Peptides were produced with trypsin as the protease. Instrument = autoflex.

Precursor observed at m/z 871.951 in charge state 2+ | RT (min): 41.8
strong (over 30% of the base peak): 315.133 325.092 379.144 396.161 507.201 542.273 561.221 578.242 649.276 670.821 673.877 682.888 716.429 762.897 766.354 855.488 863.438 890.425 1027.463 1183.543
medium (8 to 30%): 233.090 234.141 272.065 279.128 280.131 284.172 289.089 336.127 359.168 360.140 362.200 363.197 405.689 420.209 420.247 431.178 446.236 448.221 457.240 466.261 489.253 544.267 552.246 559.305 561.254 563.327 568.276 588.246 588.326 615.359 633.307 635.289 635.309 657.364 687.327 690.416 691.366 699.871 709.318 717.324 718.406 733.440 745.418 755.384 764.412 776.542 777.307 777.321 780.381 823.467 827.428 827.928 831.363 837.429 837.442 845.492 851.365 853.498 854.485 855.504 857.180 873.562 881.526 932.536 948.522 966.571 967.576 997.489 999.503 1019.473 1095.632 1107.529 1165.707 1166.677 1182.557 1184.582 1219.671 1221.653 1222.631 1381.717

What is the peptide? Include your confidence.
AFC[+57.0215]QAAQLHLQLQSK, secure, 98%

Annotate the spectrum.
234.141 is y2+, 362.200 is y3+, 379.144 is b3+, 457.240 is int(QLQS), 507.201 is b4+, 561.221 is b5-NH3+, 578.242 is b5+, 649.276 is b6+, 673.877 is y12-H2O++, 682.888 is y12++, 691.366 is b12++, 716.429 is y6+, 755.384 is b13++, 762.897 is y13++, 777.321 is b7+, 827.428 is y14-H2O++, 827.928 is y14-NH3++, 853.498 is y7+, 863.438 is precursor-NH3++, 890.425 is b8+, 966.571 is y8+, 1027.463 is b9+, 1219.671 is y11-NH3+, 1381.717 is b12+

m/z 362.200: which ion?
You are looking at y3+ at m/z 362.200, which corresponds to the last 3 residues (QSK), charge 1+.